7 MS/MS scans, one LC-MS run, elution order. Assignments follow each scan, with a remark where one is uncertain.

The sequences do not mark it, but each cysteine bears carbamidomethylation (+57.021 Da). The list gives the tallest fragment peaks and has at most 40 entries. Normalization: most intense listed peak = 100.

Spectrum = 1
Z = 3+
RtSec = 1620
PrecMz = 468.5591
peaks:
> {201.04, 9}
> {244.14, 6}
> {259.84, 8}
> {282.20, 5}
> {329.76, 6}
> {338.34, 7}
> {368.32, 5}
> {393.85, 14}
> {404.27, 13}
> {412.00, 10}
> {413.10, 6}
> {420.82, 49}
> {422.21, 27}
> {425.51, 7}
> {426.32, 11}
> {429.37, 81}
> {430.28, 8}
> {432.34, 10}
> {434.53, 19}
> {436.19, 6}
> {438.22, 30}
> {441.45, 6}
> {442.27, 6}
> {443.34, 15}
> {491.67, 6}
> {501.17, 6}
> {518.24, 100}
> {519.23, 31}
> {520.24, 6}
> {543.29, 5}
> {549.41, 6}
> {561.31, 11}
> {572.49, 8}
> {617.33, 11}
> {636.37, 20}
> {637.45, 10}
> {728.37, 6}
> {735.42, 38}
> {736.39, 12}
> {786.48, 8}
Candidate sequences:
1. KMTVTDQ(-nh3)VNCPK, 0.85
Fragment ions: 518.24 (y4) | 519.23 (y4 isotope) | 422.21 (y7++) | 404.27 (y3) | 561.31 (b5) | 617.33 (y5) | 728.37 (y6) | 244.14 (y2) | 329.76 (b6-H2O++) | 543.29 (b5-H2O)

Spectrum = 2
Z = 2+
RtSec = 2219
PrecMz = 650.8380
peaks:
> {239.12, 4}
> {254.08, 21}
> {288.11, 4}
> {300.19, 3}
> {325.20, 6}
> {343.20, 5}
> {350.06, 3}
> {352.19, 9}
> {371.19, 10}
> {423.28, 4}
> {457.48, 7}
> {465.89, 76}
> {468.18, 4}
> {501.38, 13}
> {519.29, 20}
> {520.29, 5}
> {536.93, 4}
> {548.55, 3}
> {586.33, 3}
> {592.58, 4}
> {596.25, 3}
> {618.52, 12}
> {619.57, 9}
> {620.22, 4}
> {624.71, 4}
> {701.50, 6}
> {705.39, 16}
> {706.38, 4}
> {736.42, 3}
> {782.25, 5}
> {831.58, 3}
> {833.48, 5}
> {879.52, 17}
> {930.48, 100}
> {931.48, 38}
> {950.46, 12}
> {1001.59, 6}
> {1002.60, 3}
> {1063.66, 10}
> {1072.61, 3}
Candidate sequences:
1. (fo)-VTAAPQSVCALR, 0.70
2. VT(fo)AAPQSVCALR, 0.15
Fragment ions for the first candidate: 930.48 (y8) | 465.89 (y8++) | 931.48 (y8 isotope) | 519.29 (y4) | 705.39 (y6) | 501.38 (y9++) | 618.52 (y5) | 371.19 (b4) | 1001.59 (y9) | 833.48 (y7) | 520.29 (y4 isotope) | 343.20 (a4) | 288.11 (y2) | 706.38 (y6 isotope) | 468.18 (b5) | 536.93 (y10++) | 1072.61 (y10) | 596.25 (b6) | 300.19 (b3) | 1002.60 (y9 isotope)

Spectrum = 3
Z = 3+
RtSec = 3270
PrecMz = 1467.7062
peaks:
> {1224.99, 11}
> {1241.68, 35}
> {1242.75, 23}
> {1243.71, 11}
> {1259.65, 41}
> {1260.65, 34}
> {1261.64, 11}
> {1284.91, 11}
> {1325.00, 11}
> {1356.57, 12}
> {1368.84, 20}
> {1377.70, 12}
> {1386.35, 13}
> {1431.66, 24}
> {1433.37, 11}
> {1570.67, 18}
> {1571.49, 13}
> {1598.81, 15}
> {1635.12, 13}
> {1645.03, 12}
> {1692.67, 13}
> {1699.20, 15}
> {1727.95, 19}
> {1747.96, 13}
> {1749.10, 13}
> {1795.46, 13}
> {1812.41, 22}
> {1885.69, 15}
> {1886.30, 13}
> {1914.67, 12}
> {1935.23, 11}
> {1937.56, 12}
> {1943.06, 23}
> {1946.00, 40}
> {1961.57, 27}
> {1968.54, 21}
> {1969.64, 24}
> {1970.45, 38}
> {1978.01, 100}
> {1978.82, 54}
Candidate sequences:
1. EKESQDKTLSLPELEQQQEQQQEQQQEQVQM(ox)LAPLES selected as M+3, 0.20
2. EKESQDKTLSLPELEQQQEQQQEQQQEQVQ(deam)M(ox)LAPLES selected as M+2, 0.05
3. EKESQDKTLSLPELEQQQEQQQEQ(deam)QQEQVQM(ox)LAPLES selected as M+2, 0.05
Fragment ions for the first candidate: 1259.65 (b11) | 1241.68 (b11-H2O) | 1242.75 (b11-H2O isotope) | 1968.54 (b33-H2O++) | 1368.84 (b23-H2O++) | 1727.95 (b15) | 1598.81 (b14) | 1885.69 (b31++) | 1747.96 (b29++) | 1645.03 (y14) | 1377.70 (b23++) | 1356.57 (b12)

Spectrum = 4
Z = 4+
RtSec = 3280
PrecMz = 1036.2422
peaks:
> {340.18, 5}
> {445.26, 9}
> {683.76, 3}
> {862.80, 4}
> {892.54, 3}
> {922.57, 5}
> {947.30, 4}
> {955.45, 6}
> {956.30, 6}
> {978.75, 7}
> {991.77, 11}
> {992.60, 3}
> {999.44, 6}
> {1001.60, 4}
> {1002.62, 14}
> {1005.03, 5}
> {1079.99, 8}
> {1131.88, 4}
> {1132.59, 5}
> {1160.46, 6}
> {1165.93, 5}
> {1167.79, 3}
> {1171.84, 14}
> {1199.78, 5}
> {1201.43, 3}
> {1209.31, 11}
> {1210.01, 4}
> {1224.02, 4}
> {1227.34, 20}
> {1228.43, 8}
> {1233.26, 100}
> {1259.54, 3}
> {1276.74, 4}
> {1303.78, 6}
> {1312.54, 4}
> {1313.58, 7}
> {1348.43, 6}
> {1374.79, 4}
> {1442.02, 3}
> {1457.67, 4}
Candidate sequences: no reliable match

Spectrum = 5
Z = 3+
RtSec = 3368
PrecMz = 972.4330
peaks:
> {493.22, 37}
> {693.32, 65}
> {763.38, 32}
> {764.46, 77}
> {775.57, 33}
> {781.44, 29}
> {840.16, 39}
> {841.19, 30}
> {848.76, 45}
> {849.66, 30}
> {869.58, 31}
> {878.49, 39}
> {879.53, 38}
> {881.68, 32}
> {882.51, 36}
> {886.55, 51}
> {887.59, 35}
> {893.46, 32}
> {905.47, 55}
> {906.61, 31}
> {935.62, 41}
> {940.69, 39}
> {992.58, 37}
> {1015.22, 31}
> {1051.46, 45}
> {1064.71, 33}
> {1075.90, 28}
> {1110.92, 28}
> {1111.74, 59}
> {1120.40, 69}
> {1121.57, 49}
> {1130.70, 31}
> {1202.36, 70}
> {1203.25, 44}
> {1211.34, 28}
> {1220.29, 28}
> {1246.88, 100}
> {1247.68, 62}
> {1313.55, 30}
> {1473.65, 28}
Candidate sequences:
1. AAFGQGSGPIMLDEVQ(deam)CTGTEASLADCK selected as M+1, 0.90
Fragment ions: 1246.88 (b25++) | 764.46 (y7) | 1120.40 (y20++) | 693.32 (y6) | 1111.74 (b22++) | 886.55 (b10) | 1051.46 (y10) | 493.22 (y4) | 887.59 (b10 isotope) | 893.46 (y8) | 1130.70 (b12) | 1015.22 (y18++) | 1313.55 (y25++) | 1473.65 (b15) | 1220.29 (y23++) | 1211.34 (b24++ or y23-H2O++) | 1075.90 (b21++)

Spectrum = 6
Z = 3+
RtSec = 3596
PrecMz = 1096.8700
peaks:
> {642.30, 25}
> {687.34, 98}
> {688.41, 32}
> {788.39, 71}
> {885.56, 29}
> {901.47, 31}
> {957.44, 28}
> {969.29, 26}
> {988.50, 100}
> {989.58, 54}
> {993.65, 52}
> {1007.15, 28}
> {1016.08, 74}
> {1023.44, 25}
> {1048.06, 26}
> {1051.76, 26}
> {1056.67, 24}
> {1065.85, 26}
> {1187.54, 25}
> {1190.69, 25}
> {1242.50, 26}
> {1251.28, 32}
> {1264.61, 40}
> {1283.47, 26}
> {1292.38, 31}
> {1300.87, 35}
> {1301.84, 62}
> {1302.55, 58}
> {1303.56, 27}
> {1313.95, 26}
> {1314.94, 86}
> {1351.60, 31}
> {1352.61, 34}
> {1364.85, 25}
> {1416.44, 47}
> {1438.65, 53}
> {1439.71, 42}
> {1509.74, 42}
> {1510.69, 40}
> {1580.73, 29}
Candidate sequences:
1. AGVETTTPSKQSN(deam)N(deam)KYAASSYLSLTPEQWK, 0.60
2. AGVETTTPSKQ(deam)SN(deam)NKYAASSYLSLTPEQWK, 0.20
Fragment ions for the first candidate: 988.50 (y8) | 687.34 (y5) | 1314.94 (y23++) | 788.39 (y6) | 1301.84 (b25++) | 1302.55 (b13) | 989.58 (y8 isotope) | 1438.65 (y12) | 1416.44 (y25++) | 1509.74 (y13) | 1439.71 (y12 isotope) | 1264.61 (y10) | 1510.69 (y13 isotope) | 1251.28 (b24++) | 688.41 (y5 isotope) | 1351.60 (y11) | 901.47 (y7) | 1580.73 (y14) | 1303.56 (b13 isotope) | 1051.76 (y18++) | 969.29 (b19++) | 1242.50 (b24-H2O++ or b24-NH3++) | 642.30 (b7-H2O) | 1187.54 (b12)

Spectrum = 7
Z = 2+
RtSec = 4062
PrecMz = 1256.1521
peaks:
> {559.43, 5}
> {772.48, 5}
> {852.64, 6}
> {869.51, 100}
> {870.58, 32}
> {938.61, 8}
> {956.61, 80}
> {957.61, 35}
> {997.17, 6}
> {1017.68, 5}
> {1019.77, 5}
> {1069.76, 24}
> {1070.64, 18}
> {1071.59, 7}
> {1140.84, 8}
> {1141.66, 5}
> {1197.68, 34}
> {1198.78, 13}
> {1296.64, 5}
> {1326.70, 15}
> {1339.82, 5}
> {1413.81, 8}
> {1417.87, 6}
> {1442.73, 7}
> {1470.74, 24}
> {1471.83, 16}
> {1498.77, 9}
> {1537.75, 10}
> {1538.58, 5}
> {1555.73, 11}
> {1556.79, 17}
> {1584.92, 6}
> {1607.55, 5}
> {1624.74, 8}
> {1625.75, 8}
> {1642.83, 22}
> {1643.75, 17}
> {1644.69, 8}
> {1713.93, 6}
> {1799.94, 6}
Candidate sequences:
1. VTAS(fo)DPLDTLGSEGALSPGGVASLLR, 0.10
2. (fo)-VTASDPLDTLGSEGALSPGGVASLLR, 0.10
3. VT(fo)ASDPLDTLGSEGALSPGGVASLLR, 0.10
Fragment ions for the first candidate: 869.51 (y9) | 956.61 (y10) | 957.61 (y10 isotope) | 1197.68 (y13) | 870.58 (y9 isotope) | 1069.76 (y11) | 1470.74 (y16) | 1642.83 (b17) | 1070.64 (y11 isotope) | 1643.75 (b17 isotope) | 1471.83 (y16 isotope) | 1326.70 (y14) | 1198.78 (y13 isotope) | 1555.73 (b16) | 1537.75 (b16-H2O) | 1413.81 (y15) | 1624.74 (b17-H2O) | 1625.75 (b17-H2O isotope) | 1140.84 (y12) | 938.61 (y10-H2O) | 1442.73 (b15) | 1799.94 (y19) | 852.64 (y9-NH3) | 1296.64 (b13-H2O) | 1538.58 (b16-H2O isotope) | 1141.66 (y12 isotope) | 559.43 (y5) | 772.48 (y8)

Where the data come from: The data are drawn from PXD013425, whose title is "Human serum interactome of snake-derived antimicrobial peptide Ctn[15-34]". Organism(s): Homo sapiens. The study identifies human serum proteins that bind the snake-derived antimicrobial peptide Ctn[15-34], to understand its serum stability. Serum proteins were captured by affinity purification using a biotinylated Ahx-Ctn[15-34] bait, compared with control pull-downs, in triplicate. The sample: material: serum; extract: affinity purification. The digestion used trypsin. Measured on LTQ Orbitrap Velos (CID). Fragment masses are of low resolution, good to about 0.5 m/z.